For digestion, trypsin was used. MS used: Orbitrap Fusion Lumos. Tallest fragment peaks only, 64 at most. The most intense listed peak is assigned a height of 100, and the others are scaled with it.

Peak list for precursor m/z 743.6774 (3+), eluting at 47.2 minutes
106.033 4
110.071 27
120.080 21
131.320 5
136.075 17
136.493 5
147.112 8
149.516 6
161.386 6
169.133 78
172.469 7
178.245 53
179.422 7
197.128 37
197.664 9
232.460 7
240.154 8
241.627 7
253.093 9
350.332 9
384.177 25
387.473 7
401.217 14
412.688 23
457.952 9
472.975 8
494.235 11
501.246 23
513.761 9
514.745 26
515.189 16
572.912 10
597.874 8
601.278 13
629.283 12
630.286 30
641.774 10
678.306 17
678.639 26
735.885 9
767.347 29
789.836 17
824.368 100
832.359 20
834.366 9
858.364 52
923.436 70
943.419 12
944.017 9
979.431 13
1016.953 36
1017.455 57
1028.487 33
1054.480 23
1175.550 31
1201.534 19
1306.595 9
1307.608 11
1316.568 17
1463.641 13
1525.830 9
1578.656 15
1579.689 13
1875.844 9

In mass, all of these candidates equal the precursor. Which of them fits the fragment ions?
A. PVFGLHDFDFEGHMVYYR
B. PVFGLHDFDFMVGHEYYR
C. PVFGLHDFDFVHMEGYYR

B, which is PVFGLHDFDFMVGHEYYR. Number of matched b and y ions: 16 for A, 23 for B and 16 for C.

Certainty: 0.99
Annotation:
* 501.246 = y3+ +YYR
* 630.286 = y4+ +E
* 767.347 = y5+ +H
* 384.177 = y5++
* 824.368 = y6+ +G
* 412.688 = y6++
* 923.436 = y7+ +V
* 1054.480 = y8+ +M
* 1201.534 = y9+ +F
* 601.278 = y9++
* 1316.568 = y10+ +D
* 1463.641 = y11+ +F
* 1578.656 = y12+ +D
* 789.836 = y12++
* 858.364 = y13++ +H
* 943.419 = y15++ +GL
* 629.283 = y15+++
* 1016.953 = y16++ +F
* 678.306 = y16+++
* 197.128 = b2+ +PV
* 401.217 = b4+ +FG
* 1028.487 = b9+
* 514.745 = b9++
* 1175.550 = b10+ +F
* 1306.595 = b11+ +M
* 169.133 = a2+
* 253.093 = internal HD
* 515.189 = internal HDFD
* 110.071 = immonium H
* 120.080 = immonium F
* 136.075 = immonium Y
* 678.639 = y16+++ iso1
* 1017.455 = y16++ iso1
* 1307.608 = b11+ iso1